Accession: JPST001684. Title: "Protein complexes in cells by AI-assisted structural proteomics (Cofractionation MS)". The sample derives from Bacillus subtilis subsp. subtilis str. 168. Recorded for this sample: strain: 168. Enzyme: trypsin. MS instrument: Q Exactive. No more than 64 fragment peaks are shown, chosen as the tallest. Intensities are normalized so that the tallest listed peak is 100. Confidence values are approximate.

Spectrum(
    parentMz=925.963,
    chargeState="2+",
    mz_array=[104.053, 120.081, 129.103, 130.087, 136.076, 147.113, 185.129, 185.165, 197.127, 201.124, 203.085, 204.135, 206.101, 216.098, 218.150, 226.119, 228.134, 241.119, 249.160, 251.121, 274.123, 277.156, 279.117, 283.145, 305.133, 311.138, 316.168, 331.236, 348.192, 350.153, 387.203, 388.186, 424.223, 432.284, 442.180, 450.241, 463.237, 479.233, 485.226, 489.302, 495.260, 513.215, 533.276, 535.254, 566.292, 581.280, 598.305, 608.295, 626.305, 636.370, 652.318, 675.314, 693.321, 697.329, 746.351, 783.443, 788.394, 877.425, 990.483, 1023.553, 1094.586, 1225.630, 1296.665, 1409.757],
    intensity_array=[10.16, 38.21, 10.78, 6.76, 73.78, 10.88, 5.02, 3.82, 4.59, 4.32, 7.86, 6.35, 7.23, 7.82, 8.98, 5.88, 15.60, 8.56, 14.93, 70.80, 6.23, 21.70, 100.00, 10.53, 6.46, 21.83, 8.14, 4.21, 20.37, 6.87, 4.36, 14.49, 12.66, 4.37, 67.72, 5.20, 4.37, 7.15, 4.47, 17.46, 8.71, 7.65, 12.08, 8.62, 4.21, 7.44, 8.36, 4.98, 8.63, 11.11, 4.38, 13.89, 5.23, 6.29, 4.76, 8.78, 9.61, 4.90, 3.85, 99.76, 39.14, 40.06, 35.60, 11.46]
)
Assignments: b(2) = 279.117, y(9) = 1023.553, Y immonium = 136.076, a(2) = 251.121, b(3) = 442.180, y(11) = 1225.630, y(10) = 1094.586, F immonium = 120.081, y(12) = 1296.665, int(FY) = 311.138, int(YL) = 277.156, int(YLA) = 348.192, y(5) = 489.302, int(YL-28) = 249.160, int(PE(me)F) = 388.186, int(FYL) = 424.223, y(13) = 1409.757, y(6) = 636.370, y(1) = 147.113, y(1)-18 = 129.103, int(FY-28) = 283.145, M immonium = 104.053, y(2) = 218.150, y(7) = 783.443, int(FYLA) = 495.260, b(5) = 626.305, int(PE(me)FF) = 535.254, int(PE(me)) = 241.119, a(5) = 598.305, int(LAM) = 316.168, int(AM) = 203.085, int(YLAM) = 479.233, y(1)-17 = 130.087, int(AMA) = 274.123, int(PE(me)FFGT) = 693.321, int(LA) = 185.129, b(5)-18 = 608.295, y(4) = 432.284, int(LAMA) = 387.203, y(2)-17 = 201.124, y(3) = 331.236
Sequence: MFYLAMAPE(me)FFGTIAK
Confidence: 90%
Next best: none
Monoisotopic mass: 1849.9147 Da; Explained intensity: 85%; Protein's organism: Bacillus subtilis; Precursor neutral mass: 1849.911 Da